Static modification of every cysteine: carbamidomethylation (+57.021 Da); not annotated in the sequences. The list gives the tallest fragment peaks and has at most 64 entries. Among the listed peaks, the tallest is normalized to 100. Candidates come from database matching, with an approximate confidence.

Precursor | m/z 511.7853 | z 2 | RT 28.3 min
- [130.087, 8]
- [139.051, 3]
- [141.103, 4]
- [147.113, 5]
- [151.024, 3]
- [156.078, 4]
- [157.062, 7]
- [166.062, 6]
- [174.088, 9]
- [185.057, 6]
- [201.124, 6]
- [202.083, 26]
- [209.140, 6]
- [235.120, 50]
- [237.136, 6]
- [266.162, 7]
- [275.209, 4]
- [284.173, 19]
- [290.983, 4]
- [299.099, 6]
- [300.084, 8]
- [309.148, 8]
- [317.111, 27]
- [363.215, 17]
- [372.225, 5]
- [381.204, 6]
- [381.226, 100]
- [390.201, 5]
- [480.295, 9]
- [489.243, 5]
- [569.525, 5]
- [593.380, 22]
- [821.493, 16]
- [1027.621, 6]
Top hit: NSDIIVPHK
Posterior probability: 0.99
Mods: none | Calculated monoisotopic mass: 1021.5556 Da | Error: +0.4 ppm | Cleavages seen: 7 of 8 | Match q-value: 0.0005 | Species: Mus musculus | Precursor neutral mass: 1021.556 Da
Assignments:
mz,ion
130.087,y1-NH3
147.113,y1
174.088,a2
185.057,b2-NH3
202.083,b2
235.120,internal-PH
266.162,y2-H2O
284.173,y2
299.099,b3-H2O
300.084,b3-NH3
317.111,b3
363.215,y3-H2O
381.226,y3
480.295,y4
593.380,y5
821.493,y7

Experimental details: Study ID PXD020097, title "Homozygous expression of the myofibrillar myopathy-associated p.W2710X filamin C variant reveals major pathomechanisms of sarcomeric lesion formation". Organism: Mus musculus. Conditions of this sample: material: soleus muscle fiber sarcoplasm, laser-microdissected; extract: tryptic digest. Proteins were digested with trypsin. Note that the instrument was Q Exactive.